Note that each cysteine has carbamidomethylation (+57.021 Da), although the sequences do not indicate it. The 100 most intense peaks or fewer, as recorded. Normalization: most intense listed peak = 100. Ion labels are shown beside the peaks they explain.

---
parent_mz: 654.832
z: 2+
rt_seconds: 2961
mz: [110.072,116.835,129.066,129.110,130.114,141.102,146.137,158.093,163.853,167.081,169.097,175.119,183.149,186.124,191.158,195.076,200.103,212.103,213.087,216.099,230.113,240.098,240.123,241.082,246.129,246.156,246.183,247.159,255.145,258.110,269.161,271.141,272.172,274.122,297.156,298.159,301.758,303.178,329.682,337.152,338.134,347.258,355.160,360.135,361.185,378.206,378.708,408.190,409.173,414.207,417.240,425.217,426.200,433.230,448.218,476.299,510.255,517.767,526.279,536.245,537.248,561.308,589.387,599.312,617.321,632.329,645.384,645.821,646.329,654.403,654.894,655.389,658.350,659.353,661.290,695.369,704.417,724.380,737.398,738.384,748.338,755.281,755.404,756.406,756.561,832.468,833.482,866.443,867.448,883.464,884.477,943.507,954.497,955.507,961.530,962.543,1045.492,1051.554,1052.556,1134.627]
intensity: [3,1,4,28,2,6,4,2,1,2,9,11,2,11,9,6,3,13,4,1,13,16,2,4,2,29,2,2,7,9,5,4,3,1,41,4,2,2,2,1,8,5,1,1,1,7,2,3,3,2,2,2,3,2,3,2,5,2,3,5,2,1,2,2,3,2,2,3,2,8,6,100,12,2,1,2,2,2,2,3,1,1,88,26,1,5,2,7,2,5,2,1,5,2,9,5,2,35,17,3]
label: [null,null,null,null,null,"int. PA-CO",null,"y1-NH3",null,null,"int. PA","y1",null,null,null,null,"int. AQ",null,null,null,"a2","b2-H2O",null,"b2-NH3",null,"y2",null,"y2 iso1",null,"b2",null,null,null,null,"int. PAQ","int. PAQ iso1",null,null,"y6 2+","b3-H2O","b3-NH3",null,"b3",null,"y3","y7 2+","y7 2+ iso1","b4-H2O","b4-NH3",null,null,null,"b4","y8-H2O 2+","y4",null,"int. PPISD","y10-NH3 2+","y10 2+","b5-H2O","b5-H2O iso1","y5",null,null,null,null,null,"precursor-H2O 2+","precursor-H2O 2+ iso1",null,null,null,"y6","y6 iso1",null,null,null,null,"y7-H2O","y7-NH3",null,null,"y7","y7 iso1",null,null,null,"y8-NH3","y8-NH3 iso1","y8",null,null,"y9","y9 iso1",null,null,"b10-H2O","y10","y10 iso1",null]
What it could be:
#1 QEPAQPPISDAR [very high, 99%]
Modified residues: none; Matched intensity: 58%; Bonds covered: 10 of 11; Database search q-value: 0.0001; From protein: Actin-binding protein WASF3 (WASF3, Q9UPY6); Protein positions: 430-441; Species: Homo sapiens

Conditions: The sample was prepared from Homo sapiens. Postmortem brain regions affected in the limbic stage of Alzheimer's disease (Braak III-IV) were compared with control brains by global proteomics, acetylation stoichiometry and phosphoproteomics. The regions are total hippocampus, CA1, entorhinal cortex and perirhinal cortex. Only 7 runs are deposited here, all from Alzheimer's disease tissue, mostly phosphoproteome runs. Conditions of this sample: material: brain tissue, entorhinal cortex; clinical group: Alzheimer's disease (Braak stage III-IV); extract: NAS-d3 chemical acetylation, unenriched peptides (global proteome and acetylome). Proteolytic enzyme: trypsin. Mass spectrometer Q Exactive HF, fragmentation HCD.